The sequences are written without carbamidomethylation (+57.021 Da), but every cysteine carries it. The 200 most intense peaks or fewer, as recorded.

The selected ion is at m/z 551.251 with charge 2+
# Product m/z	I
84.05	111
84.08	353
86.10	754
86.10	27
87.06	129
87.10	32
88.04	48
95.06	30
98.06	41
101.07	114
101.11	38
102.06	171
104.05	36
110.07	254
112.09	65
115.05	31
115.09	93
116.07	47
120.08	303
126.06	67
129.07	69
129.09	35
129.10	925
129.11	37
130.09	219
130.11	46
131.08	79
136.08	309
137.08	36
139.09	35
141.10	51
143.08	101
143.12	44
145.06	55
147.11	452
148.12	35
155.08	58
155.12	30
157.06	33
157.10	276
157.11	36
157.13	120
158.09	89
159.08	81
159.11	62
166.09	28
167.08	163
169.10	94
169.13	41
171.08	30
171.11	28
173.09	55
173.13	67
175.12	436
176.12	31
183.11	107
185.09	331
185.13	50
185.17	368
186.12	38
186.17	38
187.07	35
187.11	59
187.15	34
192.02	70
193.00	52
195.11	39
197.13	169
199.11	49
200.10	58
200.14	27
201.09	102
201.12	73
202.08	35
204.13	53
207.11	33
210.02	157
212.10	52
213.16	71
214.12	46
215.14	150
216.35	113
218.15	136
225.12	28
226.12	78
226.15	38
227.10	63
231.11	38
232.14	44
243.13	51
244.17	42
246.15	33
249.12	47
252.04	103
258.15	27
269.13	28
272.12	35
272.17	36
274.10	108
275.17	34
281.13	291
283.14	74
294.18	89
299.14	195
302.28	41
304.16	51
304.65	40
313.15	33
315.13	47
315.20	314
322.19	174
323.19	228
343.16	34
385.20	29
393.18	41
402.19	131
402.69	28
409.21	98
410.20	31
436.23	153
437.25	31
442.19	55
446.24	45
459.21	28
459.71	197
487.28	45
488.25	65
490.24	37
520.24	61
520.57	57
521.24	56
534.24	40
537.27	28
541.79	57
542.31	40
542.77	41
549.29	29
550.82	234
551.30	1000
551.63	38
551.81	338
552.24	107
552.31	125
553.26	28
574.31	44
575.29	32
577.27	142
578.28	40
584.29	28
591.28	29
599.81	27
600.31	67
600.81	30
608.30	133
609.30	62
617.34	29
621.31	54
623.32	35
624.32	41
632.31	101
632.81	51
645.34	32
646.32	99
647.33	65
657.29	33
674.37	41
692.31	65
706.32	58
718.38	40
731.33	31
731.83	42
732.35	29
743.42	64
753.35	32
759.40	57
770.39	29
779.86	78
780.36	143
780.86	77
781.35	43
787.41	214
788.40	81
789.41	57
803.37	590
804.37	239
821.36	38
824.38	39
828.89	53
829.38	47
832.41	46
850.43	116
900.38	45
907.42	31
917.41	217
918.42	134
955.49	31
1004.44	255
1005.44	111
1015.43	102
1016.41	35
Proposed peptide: PSNPESWER
Confidence: secure
Mods: none
Explained intensity: 23%
Cleavages seen: 8 of 8
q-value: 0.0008
From protein: Light harvesting complex protein (LHCP5, D8LDI3)
Location: 182-190
Fragment ions:
| m/z | ion |
|---|---|
| 84.05 | imm(E-H2O) |
| 87.06 | imm(N) |
| 102.06 | imm(E) |
| 112.09 | imm(R-NH3) |
| 157.10 | a2 |
| 157.11 | y1-H2O |
| 158.09 | y1-NH3 |
| 167.08 | b2-H2O |
| 175.12 | y1 |
| 176.12 | y1 isotope |
| 185.09 | b2 |
| 281.13 | b3-H2O |
| 299.14 | b3 |
| 304.16 | y2 |
| 393.18 | y6-H2O 2+ |
| 402.19 | y6 2+ |
| 402.69 | y6 2+ isotope |
| 459.21 | y7 2+ |
| 490.24 | y3 |
| 577.27 | y4 |
| 578.28 | y4 isotope |
| 706.32 | y5 |
| 803.37 | y6 |
| 804.37 | y6 isotope |
| 900.38 | y7-NH3 |
| 917.41 | y7 |
| 918.42 | y7 isotope |
| 1004.44 | y8 |
| 1005.44 | y8 isotope |

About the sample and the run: Sample origin: Ectocarpus siliculosus. Digested with trypsin. Instrument = Q Exactive HF-X; fragmentation = HCD.